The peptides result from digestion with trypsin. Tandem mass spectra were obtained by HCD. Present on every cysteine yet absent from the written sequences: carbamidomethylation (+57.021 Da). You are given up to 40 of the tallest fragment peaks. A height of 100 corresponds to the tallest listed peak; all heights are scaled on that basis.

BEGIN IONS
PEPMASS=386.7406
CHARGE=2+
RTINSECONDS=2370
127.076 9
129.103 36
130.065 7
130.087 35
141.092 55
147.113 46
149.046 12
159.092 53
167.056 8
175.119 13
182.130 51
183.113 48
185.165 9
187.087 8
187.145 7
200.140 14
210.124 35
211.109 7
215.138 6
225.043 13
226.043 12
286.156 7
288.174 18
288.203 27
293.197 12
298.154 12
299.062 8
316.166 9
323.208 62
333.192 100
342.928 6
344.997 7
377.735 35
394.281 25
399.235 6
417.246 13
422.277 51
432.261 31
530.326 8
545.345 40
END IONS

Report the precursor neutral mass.
Neutral mass: 771.467 Da; formula: (m/z − 1.00728) × 2.

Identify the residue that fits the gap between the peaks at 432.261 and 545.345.
Observed difference: 113.084. Matching residue: leucine or isoleucine (L/I). Residue mass: 113.084.

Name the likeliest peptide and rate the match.
QVLVWK, 98%

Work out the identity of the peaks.
129.10 [y1-H2O], 130.09 [y1-NH3], 147.11 [y1], 159.09 [immonium W], 200.14 [a2], 210.12 [b2-H2O], 211.11 [b2-NH3], 286.16 [VW internal], 316.17 [y2-NH3], 323.21 [b3-H2O], 333.19 [y2], 377.74 [prec-H2O 2+], 422.28 [b4-H2O], 432.26 [y3], 545.35 [y4]

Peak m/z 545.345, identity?
The peak at m/z 545.345 is y4: the last 4 residues (LVWK), charge 1+.